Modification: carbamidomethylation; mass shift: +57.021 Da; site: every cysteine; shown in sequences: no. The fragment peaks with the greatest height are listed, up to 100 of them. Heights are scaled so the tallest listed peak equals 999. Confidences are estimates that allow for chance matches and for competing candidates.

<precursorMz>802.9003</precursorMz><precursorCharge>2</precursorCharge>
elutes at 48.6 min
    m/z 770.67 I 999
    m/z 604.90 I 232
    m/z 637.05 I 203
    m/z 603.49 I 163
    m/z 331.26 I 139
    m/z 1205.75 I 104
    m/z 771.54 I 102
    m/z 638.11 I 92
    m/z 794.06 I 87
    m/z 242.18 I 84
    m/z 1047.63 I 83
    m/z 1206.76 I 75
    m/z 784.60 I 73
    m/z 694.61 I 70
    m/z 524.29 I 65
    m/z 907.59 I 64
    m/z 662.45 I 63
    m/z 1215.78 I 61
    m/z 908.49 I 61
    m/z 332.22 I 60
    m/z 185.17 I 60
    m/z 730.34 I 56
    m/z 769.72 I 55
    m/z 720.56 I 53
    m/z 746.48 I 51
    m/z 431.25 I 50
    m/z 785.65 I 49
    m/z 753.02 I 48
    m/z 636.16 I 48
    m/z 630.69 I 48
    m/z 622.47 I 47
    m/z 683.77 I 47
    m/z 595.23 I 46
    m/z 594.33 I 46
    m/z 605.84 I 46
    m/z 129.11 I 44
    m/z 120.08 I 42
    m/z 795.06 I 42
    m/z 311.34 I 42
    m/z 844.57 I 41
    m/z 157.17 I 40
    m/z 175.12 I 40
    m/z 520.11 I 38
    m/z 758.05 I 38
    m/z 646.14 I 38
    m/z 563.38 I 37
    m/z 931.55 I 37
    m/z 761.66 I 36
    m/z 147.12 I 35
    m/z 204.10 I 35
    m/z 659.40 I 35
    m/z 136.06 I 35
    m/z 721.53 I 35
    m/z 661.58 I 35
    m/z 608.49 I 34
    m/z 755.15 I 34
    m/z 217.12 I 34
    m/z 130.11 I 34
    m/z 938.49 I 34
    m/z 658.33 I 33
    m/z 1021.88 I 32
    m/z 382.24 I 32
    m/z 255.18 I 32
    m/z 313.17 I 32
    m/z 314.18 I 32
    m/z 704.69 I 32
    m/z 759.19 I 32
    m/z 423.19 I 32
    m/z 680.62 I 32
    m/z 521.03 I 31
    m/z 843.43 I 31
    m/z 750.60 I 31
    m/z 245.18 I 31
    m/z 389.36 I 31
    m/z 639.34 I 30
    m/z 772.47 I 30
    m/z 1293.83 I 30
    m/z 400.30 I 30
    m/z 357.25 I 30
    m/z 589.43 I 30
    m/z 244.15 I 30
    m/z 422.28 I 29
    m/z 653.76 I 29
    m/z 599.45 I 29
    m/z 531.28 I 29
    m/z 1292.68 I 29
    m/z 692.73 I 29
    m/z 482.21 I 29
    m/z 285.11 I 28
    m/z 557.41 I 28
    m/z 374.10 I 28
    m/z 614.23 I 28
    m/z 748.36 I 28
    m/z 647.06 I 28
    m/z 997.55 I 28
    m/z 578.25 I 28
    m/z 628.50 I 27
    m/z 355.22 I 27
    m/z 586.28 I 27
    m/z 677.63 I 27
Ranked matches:
  LAGASPSNGEVAEFAGK	near certain, 99%
PTMs: none
Chemical formula: C69H109N19O25
Monoisotopic mass: 1603.7842 Da
Backbone bonds with an ion: 9 of 16
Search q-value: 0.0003
Source protein: Calmodulin (TGME49_311260, A0A125YRC5)
Position in protein: 31-47
Residues the ladder does not order: L1-A2, P6-N8, G9-V11, A12-E13, F14-A15
Explained peaks: y1 (147.12), y2 (204.10), y4 (422.28), y6 (622.47), y9 (907.59), y12 (1205.75), y12(2+) (603.49), y13 (1292.68), b2 (185.17), b3 (242.18), b4 (313.17), b5 (400.30), b5-H2O (382.24), a2 (157.17), parent-H2O(2+) (794.06), imm F (120.08), y12 isotope (1206.76)

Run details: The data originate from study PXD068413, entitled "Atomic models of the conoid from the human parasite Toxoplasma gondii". The specimen is from Toxoplasma gondii. Cryo-EM structures of the Toxoplasma gondii conoid complexes were determined and conoid proteins identified. Proteomics of isolated conoid preparations (gel-separated, pooled sections) supported protein identification; a single run is deposited. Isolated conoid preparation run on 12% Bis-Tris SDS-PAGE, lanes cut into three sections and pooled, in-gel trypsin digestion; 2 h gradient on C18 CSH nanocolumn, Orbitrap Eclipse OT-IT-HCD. Proteins were cut into peptides with trypsin. Measured on Orbitrap Eclipse. Fragments were measured at unit resolution, so match them within 0.5 m/z.